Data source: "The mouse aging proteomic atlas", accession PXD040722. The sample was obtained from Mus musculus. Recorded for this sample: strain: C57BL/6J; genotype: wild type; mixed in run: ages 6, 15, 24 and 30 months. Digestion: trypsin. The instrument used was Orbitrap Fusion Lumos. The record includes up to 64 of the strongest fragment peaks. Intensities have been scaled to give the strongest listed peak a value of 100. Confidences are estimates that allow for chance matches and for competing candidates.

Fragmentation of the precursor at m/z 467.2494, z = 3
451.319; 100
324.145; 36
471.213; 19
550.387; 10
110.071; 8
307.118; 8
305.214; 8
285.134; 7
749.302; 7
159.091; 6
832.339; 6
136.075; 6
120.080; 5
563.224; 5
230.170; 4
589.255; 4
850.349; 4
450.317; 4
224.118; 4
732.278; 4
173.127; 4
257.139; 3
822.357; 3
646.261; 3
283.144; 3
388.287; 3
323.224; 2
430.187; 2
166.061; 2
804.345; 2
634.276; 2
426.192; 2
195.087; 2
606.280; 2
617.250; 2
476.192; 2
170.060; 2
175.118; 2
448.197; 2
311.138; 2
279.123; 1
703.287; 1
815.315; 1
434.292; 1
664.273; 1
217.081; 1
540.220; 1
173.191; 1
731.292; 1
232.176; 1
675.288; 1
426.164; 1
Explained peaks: y1 451.319, y2 550.387, b2 324.145, b3 471.213, b4 634.276, b5 749.302, b6 850.349, y1-NH3 434.292, b5-H2O 731.292, b6-H2O 832.339, a4 606.280, a6 822.357, internal DT 217.081, internal HF-CO 257.139, internal FY-CO 283.144, internal HF 285.134, internal FY 311.138, internal FYD 426.164, internal HFY 448.197, internal HFYD 563.224, imm. H 110.071, imm. F 120.080, imm. Y 136.075, imm. W 159.091, cleaved tag 305.214
Best match: WHFYDTVK(tmtpro) (secure, 99%)
Modifications: a TMTpro tag on K8
Elemental formula: C62[13C]7H95N13[15N]2O16
Bond coverage: 6 of 7
Source protein: Succinate dehydrogenase [ubiquinone] flavoprotein subunit, mitochondrial (Sdha, Q8K2B3)
Position in protein: 121-128
Observed mass: 1398.726 Da
Residues whose order the peaks leave open: W1-H2